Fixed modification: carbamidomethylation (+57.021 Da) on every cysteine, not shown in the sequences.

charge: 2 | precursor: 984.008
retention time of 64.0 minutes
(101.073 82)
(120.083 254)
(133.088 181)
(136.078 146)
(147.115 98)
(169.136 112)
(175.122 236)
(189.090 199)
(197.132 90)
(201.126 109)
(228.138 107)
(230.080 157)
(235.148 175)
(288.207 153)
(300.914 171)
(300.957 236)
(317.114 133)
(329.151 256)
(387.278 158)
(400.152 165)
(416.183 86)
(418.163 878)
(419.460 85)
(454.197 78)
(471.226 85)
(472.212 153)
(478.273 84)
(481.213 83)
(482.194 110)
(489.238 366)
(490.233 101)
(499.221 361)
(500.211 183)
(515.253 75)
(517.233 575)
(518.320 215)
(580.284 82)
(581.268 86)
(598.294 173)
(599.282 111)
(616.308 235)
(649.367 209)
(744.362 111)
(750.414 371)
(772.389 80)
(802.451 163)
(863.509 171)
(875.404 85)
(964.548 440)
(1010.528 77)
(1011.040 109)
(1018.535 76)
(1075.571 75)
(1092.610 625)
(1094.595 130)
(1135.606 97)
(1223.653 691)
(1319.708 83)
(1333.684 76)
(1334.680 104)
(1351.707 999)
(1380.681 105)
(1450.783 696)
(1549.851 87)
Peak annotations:
y(11)	1351.707
b(4)	418.163
y(12)	1450.783
y(10)	1223.653
y(9)	1092.610
b(5)	517.233
y(8)	964.548
y(6)	750.414
a(5)	489.238
b(5)-H2O	499.221
internal-NDV	329.151
y(1)	175.122
b(6)	616.308
y(4)	518.320
y(5)	649.367
b(2)	189.090
b(5)-NH3	500.211
b(6)-H2O	598.294
b(4)-H2O	400.152
y(3)	387.278
internal-ND	230.080
y(2)	288.207
internal-SND	317.114
b(6)-NH3	599.282
b(7)	744.362
internal-VQ	228.138
y(11)-NH3	1334.680
y(13)	1549.851
internal-SNDV	416.183
b(8)	875.404
imm Q	101.073
y(9)-NH3	1075.571
Best candidate: TSNDVVQMQTLTMMVLR
Probability: 99%
Mods: none | Formula: C81H143N23O27S3 | Theoretical neutral mass: 1965.9686 Da | Intensity explained: 71% | Backbone bonds with an ion: 13 of 16 | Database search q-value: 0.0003 | Order not fixed by the main ion series: T1-S2, N3-D4, T10-L11

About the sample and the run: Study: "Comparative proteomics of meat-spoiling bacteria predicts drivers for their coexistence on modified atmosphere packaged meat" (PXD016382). Five meat-spoiling bacteria (Brochothrix thermosphacta and four lactic acid bacteria of the genera Carnobacterium and Leuconostoc) were grown in a meat simulation medium under constant aeration with air, 100% N2, 30% CO2/70% O2 or 30% CO2/70% N2. The study asks how oxygen and carbon dioxide reshape each species' proteome, using label-free quantitative proteomics of exponential-phase cells from triplicate cultures. Experimental condition: material: bacterial cells; medium: meat simulation medium; time: exponential growth phase. The sample was digested using trypsin. Tandem mass spectra were obtained on Q Exactive HF-X by means of HCD fragmentation.